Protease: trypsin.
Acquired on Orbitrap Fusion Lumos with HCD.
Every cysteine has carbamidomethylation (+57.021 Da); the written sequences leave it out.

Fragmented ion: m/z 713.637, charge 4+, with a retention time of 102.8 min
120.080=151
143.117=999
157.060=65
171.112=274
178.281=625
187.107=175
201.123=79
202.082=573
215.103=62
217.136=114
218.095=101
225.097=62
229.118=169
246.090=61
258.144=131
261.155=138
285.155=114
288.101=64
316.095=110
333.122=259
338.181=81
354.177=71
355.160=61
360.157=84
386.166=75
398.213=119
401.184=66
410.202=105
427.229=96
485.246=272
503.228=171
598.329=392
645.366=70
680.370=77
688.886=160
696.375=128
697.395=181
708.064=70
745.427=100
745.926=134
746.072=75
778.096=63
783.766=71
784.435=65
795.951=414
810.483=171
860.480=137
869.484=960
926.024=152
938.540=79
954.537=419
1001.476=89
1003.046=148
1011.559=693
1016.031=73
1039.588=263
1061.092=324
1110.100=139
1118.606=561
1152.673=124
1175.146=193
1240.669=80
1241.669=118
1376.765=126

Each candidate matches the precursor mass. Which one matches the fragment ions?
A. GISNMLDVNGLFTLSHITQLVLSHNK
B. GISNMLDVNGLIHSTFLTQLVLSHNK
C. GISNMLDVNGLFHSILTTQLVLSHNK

A. Number of matched b and y ions: 28 for A, 23 for B and 23 for C.

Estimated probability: 0.99
Assigned peaks: 120.080 -> imm. F; 143.117 -> a2; 171.112 -> b2; 187.107 -> internal DV-CO; 201.123 -> internal IS; 202.082 -> internal SN; 215.103 -> internal DV; 218.095 -> internal NM-CO; 225.097 -> internal SH; 229.118 -> internal LD; 246.090 -> internal NM; 258.144 -> b3; 261.155 -> y2; 285.155 -> internal NGL; 333.122 -> internal SNM; 338.181 -> internal LSH; 354.177 -> b4-H2O; 355.160 -> b4-NH3; 360.157 -> internal MLD; 386.166 -> internal DVNG; 398.213 -> y3; 485.246 -> y4; 503.228 -> b5; 598.329 -> y5; 645.366 -> y11++; 680.370 -> y6-NH3; 688.886 -> y12++; 697.395 -> y6; 745.427 -> y13++; 745.926 -> y13++ M+1; 746.072 -> y20+++; 783.766 -> y21+++; 795.951 -> y14++; 810.483 -> y7; 860.480 -> y15-H2O++; 869.484 -> y15++; 926.024 -> y16++; 938.540 -> y8; 954.537 -> y17++; 1001.476 -> b10; 1003.046 -> y18-NH3++; 1011.559 -> y18++; 1039.588 -> y9; 1061.092 -> y19++; 1110.100 -> y20-NH3++; 1118.606 -> y20++; 1152.673 -> y10; 1175.146 -> y21++; 1240.669 -> y22++; 1376.765 -> y12